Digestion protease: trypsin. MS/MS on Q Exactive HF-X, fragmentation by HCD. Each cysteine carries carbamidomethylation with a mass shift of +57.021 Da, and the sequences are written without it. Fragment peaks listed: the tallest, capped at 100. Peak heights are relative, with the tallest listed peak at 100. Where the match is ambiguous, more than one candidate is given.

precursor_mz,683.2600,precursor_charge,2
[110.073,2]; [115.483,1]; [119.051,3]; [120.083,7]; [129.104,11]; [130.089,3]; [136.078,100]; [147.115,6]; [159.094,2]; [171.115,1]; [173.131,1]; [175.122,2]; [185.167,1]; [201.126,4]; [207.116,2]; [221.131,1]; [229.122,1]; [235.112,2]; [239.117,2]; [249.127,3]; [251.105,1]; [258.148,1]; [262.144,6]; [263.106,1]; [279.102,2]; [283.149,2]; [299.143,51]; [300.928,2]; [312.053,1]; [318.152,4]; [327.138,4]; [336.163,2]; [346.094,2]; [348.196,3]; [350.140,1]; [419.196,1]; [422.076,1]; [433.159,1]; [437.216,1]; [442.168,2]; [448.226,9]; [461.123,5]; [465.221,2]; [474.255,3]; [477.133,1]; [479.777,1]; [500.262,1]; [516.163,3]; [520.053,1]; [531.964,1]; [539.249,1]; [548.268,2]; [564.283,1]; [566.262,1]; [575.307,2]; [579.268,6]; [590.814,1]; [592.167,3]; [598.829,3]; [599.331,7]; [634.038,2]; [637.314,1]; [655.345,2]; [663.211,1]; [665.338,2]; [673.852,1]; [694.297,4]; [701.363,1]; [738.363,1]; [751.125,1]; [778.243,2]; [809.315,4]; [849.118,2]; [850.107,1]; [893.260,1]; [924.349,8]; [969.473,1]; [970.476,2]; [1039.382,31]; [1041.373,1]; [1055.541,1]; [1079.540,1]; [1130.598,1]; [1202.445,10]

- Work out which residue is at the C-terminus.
  Lysine, K.

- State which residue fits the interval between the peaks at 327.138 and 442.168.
  Measured gap 115.030 versus residue mass 115.027: a match to aspartate (D).

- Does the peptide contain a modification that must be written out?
  No.

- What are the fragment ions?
  129.104 y1-H2O; 130.089 y1-NH3; 136.078 Y immonium; 147.115 y1; 159.094 W immonium; 251.105 int. YD-CO; 262.144 y2; 279.102 int. YD; 299.143 a2; 327.138 b2; 346.094 int. DDD; 433.159 int. DMW; 442.168 b3; 448.226 y3; 461.123 int. DDDD; 477.133 int. DDDM; 579.268 y4; 694.297 y5; 924.349 y7; 1039.382 y8; 1202.445 y9

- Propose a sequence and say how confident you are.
  YYDDDDMWDK, 0.99

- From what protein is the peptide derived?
  Threonine--tRNA ligase (thrS, A0A2X0S0J4, Brochothrix thermosphacta), residues 430 to 439.

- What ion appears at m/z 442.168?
  The signal at m/z 442.168 is annotated b3: the first 3 residues (YYD), charge 1+.

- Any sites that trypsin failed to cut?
  Zero missed sites.